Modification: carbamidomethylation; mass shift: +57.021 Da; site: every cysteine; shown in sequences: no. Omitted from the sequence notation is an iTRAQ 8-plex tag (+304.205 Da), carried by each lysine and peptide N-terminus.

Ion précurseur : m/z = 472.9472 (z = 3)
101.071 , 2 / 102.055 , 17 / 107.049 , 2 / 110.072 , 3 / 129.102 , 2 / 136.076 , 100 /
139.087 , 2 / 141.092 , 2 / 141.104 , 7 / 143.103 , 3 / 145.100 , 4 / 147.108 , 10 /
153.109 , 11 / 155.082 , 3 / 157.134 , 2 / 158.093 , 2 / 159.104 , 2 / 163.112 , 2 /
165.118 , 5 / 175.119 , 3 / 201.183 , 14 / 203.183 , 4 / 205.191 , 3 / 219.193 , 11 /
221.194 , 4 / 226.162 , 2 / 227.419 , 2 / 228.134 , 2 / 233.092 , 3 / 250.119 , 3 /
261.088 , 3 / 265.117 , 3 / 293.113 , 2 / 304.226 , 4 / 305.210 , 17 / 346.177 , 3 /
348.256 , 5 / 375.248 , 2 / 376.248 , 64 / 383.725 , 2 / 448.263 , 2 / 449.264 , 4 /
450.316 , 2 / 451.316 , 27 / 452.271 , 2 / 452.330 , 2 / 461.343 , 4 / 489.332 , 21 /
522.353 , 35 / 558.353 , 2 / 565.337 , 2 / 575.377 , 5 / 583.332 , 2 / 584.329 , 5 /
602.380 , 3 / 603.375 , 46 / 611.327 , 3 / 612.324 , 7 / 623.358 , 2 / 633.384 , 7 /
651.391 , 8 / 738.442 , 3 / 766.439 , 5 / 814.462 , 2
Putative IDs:
#1 ALNYEAK (prob. 99%)
Molecular formula: C50[13C]14H105N15[15N]2O18 | Calculated monoisotopic mass: 1415.8234 Da | Share of listed intensity explained: 69% | Backbone bonds with an ion: 6 of 6 | Precursor neutral mass: 1415.820 Da
Annotated peaks: 102.055 -> imm E, 136.076 -> imm Y, 226.162 -> y1^2, 228.134 -> int LN, 265.117 -> int YE-CO, 293.113 -> int YE, 305.210 -> intact tag, 348.256 -> a1, 376.248 -> b1, 451.316 -> y1, 489.332 -> b2, 522.353 -> y2, 575.377 -> a3, 603.375 -> b3, 633.384 -> y3-H2O, 651.391 -> y3, 738.442 -> a4, 766.439 -> b4, 814.462 -> y4

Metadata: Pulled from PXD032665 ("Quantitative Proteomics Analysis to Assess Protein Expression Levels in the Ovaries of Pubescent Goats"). Sample origin: Capra hircus. Recorded for this sample: strain: Anhui white goat; material: ovary; itraq mix: prepubertal and pubertal ovaries. Protease: trypsin. Acquisition instrument: Q Exactive HF.